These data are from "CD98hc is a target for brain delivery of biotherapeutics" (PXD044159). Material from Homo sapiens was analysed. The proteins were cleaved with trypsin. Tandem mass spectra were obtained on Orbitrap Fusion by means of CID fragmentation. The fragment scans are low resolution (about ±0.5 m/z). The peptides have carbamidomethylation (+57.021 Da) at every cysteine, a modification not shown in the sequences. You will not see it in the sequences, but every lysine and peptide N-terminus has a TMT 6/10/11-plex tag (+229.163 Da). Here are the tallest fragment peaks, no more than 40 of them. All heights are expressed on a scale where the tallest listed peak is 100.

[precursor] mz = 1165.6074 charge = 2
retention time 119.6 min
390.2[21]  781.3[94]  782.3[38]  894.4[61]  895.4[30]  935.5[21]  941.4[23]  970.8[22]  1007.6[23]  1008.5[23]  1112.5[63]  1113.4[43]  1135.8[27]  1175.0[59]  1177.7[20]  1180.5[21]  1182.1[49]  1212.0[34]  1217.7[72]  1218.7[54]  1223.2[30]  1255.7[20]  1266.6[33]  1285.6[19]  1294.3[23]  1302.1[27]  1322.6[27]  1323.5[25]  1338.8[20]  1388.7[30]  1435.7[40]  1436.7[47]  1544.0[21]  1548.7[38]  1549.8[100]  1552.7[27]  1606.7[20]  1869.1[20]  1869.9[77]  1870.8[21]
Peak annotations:
781.3,y5
894.4,y6
1007.6,y7
1217.7,y9
1388.7,y11
970.8,y16^2
390.2,b1
941.4,b6
1112.5,b8
1322.6,b10
1435.7,b11
1548.7,b12
782.3,y5 iso1
895.4,y6 iso1
1113.4,b8 iso1
1218.7,y9 iso1
1323.5,b10 iso1
Candidate peptides:
  CAPGYYGNPLLIGSTCK as its M+1 isotope (tentative)
  CAPGYYGN[Deamidated]PLLIGSTCK (speculative)
Taxon: Homo sapiens; Precursor neutral mass: 2329.200 Da (M+1 peak)